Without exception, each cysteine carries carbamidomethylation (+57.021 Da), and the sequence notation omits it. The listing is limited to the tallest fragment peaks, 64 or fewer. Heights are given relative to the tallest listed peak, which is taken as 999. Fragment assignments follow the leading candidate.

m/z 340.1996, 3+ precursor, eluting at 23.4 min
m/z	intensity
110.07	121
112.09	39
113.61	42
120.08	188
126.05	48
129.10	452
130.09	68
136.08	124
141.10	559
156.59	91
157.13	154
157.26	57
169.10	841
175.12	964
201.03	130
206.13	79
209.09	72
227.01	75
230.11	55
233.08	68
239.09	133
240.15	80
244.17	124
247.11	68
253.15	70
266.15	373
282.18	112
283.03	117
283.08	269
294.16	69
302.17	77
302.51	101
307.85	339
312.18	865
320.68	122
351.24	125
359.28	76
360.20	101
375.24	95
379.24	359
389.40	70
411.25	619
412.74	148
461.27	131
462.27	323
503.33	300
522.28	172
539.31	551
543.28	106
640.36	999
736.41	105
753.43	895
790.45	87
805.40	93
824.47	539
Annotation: 175.12 y1 +R; 312.18 y2 +H; 156.59 y2++; 411.25 y3 +V; 206.13 y3++; 539.31 y4 +Q; 640.36 y5 +T; 320.68 y5++; 753.43 y6 +I; 824.47 y7 +A; 412.74 y7++; 461.27 y8++ +P; 307.85 y8+++; 266.15 b3 +PPA; 379.24 b4 +I; 522.28 y4-NH3; 736.41 y6-NH3; 462.27 b5-H2O; 351.24 a4; 141.10 internal-PA-CO; 169.10 internal-PA; 230.11 internal-TQ; 282.18 internal-PAI; 110.07 imm H; 112.09 imm R-NH3
Proposed peptides:
- PPAITQVHR (very strong)
PTMs: none
Molecular formula: C45H75N15O12
Share of listed intensity explained: 73%
Protein: Smoothelin-like protein 2 (SMTNL2, Q2TAL5)
Position in protein: 284-292
Organism: Homo sapiens
Order taken from the database: none

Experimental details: The biological material was derived from Homo sapiens. MS/MS fragmentation: HCD.